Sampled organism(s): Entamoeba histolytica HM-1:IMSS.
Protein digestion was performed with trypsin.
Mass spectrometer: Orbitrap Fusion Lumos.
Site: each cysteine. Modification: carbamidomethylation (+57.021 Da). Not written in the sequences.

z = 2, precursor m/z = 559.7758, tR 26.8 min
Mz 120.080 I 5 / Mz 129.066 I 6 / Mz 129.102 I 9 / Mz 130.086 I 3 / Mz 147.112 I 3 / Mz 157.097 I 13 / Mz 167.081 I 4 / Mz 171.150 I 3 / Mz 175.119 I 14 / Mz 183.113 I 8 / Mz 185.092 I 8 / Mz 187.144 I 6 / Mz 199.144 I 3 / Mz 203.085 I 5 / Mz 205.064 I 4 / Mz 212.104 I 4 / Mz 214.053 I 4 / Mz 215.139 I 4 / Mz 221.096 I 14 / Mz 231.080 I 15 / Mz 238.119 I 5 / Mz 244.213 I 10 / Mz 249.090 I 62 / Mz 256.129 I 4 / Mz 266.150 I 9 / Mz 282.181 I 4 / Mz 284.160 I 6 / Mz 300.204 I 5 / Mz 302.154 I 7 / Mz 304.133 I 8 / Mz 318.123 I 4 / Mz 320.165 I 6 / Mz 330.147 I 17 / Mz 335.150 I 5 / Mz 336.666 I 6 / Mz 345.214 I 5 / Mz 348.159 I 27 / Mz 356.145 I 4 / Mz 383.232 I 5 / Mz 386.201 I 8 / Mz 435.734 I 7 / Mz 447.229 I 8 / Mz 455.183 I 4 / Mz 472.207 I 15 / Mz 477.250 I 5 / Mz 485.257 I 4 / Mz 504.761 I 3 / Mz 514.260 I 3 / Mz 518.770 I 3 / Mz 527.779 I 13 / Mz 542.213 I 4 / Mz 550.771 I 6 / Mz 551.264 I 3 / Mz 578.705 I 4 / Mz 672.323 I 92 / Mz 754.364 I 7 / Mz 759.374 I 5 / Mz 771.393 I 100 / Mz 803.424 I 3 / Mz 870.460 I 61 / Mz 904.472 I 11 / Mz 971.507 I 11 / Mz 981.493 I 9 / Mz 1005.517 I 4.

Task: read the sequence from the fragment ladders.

Precursor neutral mass is 1117.537 Da (m/z 559.7758, charge state 2+).

y ladder as read from the C-terminus, with water plus a proton (19.018) as the base:
y1 175.119: +156.101 = R
y2 335.150: +160.031 = C(+57.02)
y3 472.207: +137.057 = H
y5 672.323: +200.116 = tentatively L/I + S, or T + V, order unknown
y6 771.393: +99.070 = V
y7 870.460: +99.067 = V
y8 971.507: +101.047 = T
Step from the final y ion to the whole peptide (MH+): 147.04 = M(+15.99)

With a proton (1.007) as the starting point, the b ladder from the N-terminus reads:
b2 249.090: +248.083 = tentatively M(+15.99) + T, order unknown
b3 348.159: +99.069 = V
b4 447.229: +99.070 = V

Partial sequence: M(ox)TVV<gap 200.116>HCR.

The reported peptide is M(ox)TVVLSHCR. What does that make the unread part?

LS accounts for the 200.116 gap (calc. 200.116).
Whole peptide: calculated 1117.537 Da, measured 1117.537.

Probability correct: 99%
Peak identities: 175.119 = y1 | 335.150 = y2 | 472.207 = y3 | 672.323 = y5 | 336.666 = y5(2+) | 771.393 = y6 | 386.201 = y6(2+) | 870.460 = y7 | 435.734 = y7(2+) | 971.507 = y8 | 249.090 = b2 | 348.159 = b3 | 447.229 = b4 | 318.123 = y2-NH3 | 455.183 = y3-NH3 | 542.213 = y4-NH3 | 754.364 = y6-NH3 | 477.250 = y8-H2O(2+) | 185.092 = b2-CH4SO | 231.080 = b2-H2O | 284.160 = b3-CH4SO | 330.147 = b3-H2O | 221.096 = a2 | 320.165 = a3 | 527.779 = precursor-CH4SO(2+) | 550.771 = precursor-H2O(2+) | 551.264 = precursor-NH3(2+) | 171.150 = internal VV-CO | 199.144 = internal VV